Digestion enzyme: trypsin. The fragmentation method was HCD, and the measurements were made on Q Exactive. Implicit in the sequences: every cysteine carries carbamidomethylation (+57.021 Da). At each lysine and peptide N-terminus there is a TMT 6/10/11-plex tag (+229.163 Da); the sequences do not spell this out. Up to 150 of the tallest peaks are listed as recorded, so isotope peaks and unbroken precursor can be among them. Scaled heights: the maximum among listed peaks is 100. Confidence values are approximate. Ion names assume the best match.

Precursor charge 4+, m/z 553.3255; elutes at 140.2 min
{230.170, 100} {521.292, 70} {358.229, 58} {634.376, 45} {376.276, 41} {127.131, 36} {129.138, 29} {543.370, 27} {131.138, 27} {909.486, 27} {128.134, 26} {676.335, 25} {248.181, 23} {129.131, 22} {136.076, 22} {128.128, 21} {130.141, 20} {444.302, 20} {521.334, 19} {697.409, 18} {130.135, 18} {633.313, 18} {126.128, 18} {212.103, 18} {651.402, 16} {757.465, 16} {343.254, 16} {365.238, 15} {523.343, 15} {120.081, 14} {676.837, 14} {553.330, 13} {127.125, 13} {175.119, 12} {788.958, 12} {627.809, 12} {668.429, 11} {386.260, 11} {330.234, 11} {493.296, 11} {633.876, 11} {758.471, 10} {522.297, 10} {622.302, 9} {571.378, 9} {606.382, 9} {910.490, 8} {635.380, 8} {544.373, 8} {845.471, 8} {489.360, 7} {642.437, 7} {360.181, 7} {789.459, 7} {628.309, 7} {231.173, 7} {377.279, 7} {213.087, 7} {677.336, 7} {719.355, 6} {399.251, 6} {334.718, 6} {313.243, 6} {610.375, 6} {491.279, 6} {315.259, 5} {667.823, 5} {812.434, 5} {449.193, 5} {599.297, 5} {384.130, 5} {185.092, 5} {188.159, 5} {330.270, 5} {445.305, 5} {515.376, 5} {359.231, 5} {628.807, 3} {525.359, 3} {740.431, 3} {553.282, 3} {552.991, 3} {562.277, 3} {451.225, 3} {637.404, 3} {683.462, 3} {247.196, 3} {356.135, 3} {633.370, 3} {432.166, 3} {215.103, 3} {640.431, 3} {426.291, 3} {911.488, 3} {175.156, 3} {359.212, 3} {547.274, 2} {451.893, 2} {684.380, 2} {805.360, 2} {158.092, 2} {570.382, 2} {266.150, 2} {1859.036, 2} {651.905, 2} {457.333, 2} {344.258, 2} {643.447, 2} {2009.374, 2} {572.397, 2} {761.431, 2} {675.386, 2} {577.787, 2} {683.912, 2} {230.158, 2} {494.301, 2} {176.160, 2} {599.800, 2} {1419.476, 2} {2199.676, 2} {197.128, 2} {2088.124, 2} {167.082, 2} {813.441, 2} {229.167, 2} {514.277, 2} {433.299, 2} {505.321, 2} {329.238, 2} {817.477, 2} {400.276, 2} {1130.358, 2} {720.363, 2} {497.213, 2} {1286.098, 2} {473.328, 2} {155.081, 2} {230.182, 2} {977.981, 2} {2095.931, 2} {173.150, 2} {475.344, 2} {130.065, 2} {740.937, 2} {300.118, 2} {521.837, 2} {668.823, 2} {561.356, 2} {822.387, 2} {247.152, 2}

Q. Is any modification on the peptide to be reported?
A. No reportable modification.

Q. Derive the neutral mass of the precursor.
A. 2209.273 Da, calculated as (m/z − 1.00728) × 4.

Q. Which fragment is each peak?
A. [(376.276, "y1 +K"), (523.343, "y2 +F"), (610.375, "y3 +S"), (697.409, "y4 +S"), (812.434, "y5 +D"), (909.486, "y6 +P"), (633.876, "y7²⁺ +K"), (740.431, "y9²⁺ +NV"), (788.958, "y10²⁺ +P"), (358.229, "b1 +Q"), (521.292, "b2 +Y"), (634.376, "b3 +L"), (845.471, "b5 +PN"), (651.402, "b7²⁺ +VK"), (330.234, "a1"), (493.296, "a2"), (606.382, "a3"), (817.477, "a5"), (185.092, "int. PD-CO"), (212.103, "int. PN"), (213.087, "int. PD"), (300.118, "int. PDS"), (457.333, "int. VK"), (571.378, "int. NVK"), (668.429, "int. PNVK"), (120.081, "Imm-F"), (136.076, "Imm-Y"), (230.170, "intact tag"), (126.128, "reporter ion"), (127.125, "reporter ion"), (127.131, "reporter ion"), (128.128, "reporter ion"), (128.134, "reporter ion"), (129.131, "reporter ion"), (129.138, "reporter ion"), (130.135, "reporter ion"), (130.141, "reporter ion"), (131.138, "reporter ion"), (231.173, "intact tag isotope"), (359.231, "b1 isotope"), (377.279, "y1 isotope"), (494.301, "a2 isotope"), (522.297, "b2 isotope"), (635.380, "b3 isotope"), (651.905, "b7²⁺ isotope"), (740.937, "y9²⁺ isotope"), (789.459, "y10²⁺ isotope"), (813.441, "y5 isotope"), (910.490, "y6 isotope"), (911.488, "y6 2nd isotope")]

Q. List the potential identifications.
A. QYLPNVKPDSSFK (99%)

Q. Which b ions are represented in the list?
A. b1, b2, b3, b5 and b7.

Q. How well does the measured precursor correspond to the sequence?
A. Computed m/z 553.3252, giving +0.6 ppm error.

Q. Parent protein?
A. ER membrane protein complex subunit 1 (EMC1, Q8N766), residues 559 to 571.